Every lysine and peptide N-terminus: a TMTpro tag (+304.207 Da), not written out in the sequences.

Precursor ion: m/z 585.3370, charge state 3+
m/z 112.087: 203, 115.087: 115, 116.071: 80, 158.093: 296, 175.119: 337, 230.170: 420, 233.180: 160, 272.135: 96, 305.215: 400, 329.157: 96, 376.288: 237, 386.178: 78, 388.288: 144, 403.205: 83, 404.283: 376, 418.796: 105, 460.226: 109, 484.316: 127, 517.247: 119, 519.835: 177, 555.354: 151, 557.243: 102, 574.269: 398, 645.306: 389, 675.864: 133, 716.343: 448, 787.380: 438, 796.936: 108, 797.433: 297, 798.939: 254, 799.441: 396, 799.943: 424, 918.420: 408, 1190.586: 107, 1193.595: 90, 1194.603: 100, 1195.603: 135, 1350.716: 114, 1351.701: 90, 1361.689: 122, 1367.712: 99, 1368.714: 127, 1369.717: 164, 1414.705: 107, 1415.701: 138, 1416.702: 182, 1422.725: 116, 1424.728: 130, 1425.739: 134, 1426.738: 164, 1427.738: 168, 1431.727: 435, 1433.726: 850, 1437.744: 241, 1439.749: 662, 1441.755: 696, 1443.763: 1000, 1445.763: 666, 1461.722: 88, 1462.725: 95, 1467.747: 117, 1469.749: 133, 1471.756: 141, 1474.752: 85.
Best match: VKMAAAGGGGGGGR
Match probability: 0.99
Other contenders: none found
Chemical formula: C61[13C]14H130N20[15N]4O21S | Calculated mass: 1752.9914 Da | Error: -1.3 ppm | Bond coverage: 10 of 13 | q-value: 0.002 | Taxon: Homo sapiens | Order taken from the database: none
Identified fragments: 112.087 is immonium R-NH3, 158.093 is y1-NH3, 175.119 is y1, 272.135 is y3-NH3, 305.215 is intact tag, 329.157 is y4-NH3, 376.288 is a1, 386.178 is y5-NH3, 403.205 is y5, 404.283 is b1, 418.796 is b2^2, 460.226 is y6, 484.316 is b3^2, 517.247 is y7, 519.835 is b4^2, 555.354 is b5^2, 557.243 is y8-NH3, 574.269 is y8, 645.306 is y9, 675.864 is y13^2, 716.343 is y10, 787.380 is y11, 918.420 is y12, 1350.716 is y13

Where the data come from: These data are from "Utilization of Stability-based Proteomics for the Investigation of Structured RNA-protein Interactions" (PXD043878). The sample is from Homo sapiens. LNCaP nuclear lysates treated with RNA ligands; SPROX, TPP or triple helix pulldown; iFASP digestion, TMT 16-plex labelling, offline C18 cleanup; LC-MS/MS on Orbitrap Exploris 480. Experimental condition: strain: LNCaP; material: nuclear lysate. Protease for the digest: trypsin. Note that the data were acquired on Orbitrap Exploris 480 with HCD fragmentation.